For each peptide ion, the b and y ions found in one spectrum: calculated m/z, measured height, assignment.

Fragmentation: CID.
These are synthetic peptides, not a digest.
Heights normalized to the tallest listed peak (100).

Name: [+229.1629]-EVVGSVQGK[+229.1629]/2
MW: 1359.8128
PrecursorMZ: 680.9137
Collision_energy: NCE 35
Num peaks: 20
330.716 21 y4++
359.213 57 b1
376.276 26 y1
402.742 3 y6++
433.297 38 y2
452.277 3 y7++
458.281 65 b2
501.811 3 y8++
557.350 67 b3
561.356 47 y3
614.371 28 b4
660.424 39 y4
701.403 24 b5
747.456 22 y5
800.472 23 b6
804.478 100 y6
903.546 70 y7
928.530 25 b7
985.552 10 b8
1002.615 47 y8

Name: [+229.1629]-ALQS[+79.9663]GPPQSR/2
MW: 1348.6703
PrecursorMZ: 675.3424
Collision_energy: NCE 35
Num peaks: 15
262.151 3 y2
301.207 8 b1
414.291 11 b2
468.700 1 y8++
487.262 6 y4
542.350 15 b3
584.315 22 y5
641.337 100 y6
709.348 1 b4
766.370 4 b5
808.335 7 y7
863.423 2 b6
1049.478 3 y9
1088.534 3 b8
1175.566 6 b9

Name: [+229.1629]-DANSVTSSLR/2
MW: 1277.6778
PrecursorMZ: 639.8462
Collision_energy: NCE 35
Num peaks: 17
288.203 6 y2
345.197 63 b1
375.235 7 y3
416.234 19 b2
462.267 9 y4
530.277 29 b3
563.315 21 y5
617.309 42 b4
662.383 11 y6
716.378 65 b5
749.415 30 y7
817.425 40 b6
863.458 43 y8
904.457 26 b7
934.495 100 y9
991.489 35 b8
1104.573 32 b9

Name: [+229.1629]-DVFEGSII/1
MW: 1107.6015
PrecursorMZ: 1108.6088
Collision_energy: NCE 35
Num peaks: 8
345.197 10 b1
444.266 16 b2
591.334 22 b3
720.377 47 b4
764.419 1 y7
777.398 21 b5
864.430 97 b6
977.514 100 b7

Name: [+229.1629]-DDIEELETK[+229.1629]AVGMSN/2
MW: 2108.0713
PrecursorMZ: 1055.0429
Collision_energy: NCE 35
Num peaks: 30
345.197 15 b1
460.224 37 b2
573.308 9 b3
578.260 2 y6
702.351 23 b4
704.371 1 y11++
766.416 61 b9++
768.892 4 y12++
801.935 56 b10++
825.435 4 y13++
831.393 31 b5
851.469 100 b11++
879.980 42 b12++
882.948 6 y14++
935.518 15 y7
944.477 28 b6
945.500 66 b13++
989.016 41 b14++
1036.566 25 y8
1073.520 25 b7
1165.608 11 y9
1174.568 6 b8
1278.693 15 y10
1407.735 9 y11
1531.826 7 b9
1536.778 7 y12
1602.863 5 b10
1649.862 12 y13
1701.931 2 b11
1764.889 8 y14

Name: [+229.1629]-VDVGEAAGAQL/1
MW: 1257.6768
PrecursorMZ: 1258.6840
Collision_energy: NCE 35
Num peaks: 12
444.266 41 b2
543.334 21 b3
600.355 16 b4
716.357 1 y8
729.398 68 b5
800.435 68 b6
815.426 2 y9
871.472 71 b7
928.494 60 b8
930.453 2 y10
999.531 91 b9
1127.589 100 b10

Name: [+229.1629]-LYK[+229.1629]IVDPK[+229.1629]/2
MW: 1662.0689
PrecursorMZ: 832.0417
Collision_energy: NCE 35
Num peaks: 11
376.276 5 y1
473.328 80 y2
506.318 1 b2
588.355 1 y3
595.881 15 b6++
660.918 1 y7++
800.508 1 y5
863.576 4 b3
976.660 4 b4
1075.728 5 b5
1190.755 100 b6

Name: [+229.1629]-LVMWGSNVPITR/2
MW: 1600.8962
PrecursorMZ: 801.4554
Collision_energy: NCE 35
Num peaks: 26
276.167 3 y2
343.254 77 b1
350.211 1 y6++
389.251 1 y3
393.727 1 y7++
442.323 85 b2
486.303 50 y4
515.277 3 y9++
573.363 79 b3
580.798 1 y10++
585.372 15 y5
630.332 6 y11++
699.415 17 y6
759.443 55 b4
786.447 26 y7
816.464 16 b5
843.468 91 y8
903.496 13 b6
1017.539 52 b7
1029.548 97 y9
1116.607 89 b8
1160.588 100 y10
1213.660 2 b9
1259.656 80 y11
1326.744 6 b10
1427.792 16 b11

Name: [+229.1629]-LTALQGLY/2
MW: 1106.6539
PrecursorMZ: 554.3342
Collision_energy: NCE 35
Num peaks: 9
182.081 9 y1
295.165 4 y2
352.187 9 y3
480.245 9 y4
515.339 4 b3
628.423 13 b4
756.482 26 b5
813.503 100 b6
926.587 22 b7